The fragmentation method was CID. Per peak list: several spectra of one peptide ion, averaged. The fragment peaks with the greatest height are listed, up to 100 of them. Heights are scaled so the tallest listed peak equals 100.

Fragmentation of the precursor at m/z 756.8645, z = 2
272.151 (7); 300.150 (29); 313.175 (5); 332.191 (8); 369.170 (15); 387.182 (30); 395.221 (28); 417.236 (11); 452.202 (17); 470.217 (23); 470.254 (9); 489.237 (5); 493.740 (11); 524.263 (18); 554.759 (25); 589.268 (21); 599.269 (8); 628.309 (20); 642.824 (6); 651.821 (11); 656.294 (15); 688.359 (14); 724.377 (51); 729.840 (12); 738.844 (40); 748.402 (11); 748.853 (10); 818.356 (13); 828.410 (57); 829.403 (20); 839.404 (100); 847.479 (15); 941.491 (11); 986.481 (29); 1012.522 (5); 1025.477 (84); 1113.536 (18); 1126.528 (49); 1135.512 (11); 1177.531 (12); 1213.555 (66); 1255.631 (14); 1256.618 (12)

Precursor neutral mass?
M = (m/z − 1.00728) × 2 = 1511.714 Da.

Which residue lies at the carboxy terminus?
Lysine [K].

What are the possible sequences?
ADLSTWDSLETFK [99%]

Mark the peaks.
300.150: b(3)+; 369.170: b(4)-H2O+; 387.182: b(4)+; 395.221: y(3)+; 470.217: b(5)-H2O+; 524.263: y(4)+; 554.759: y(9)-H2O++; 656.294: b(6)-H2O+; 724.377: y(6)+; 839.404: y(7)+; 1025.477: y(8)+; 1126.528: y(9)+; 1213.555: y(10)+

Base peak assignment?
The identity of the m/z 839.404 peak is y(7)+: the last 7 residues (DSLETFK), charge 1+.

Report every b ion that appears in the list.
b3 and b4.

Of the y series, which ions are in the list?
y3, y4, y6, y7, y8, y9 and y10.

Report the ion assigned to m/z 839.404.
m/z 839.404, ion y(7)+, the last 7 residues (DSLETFK), charge 1+.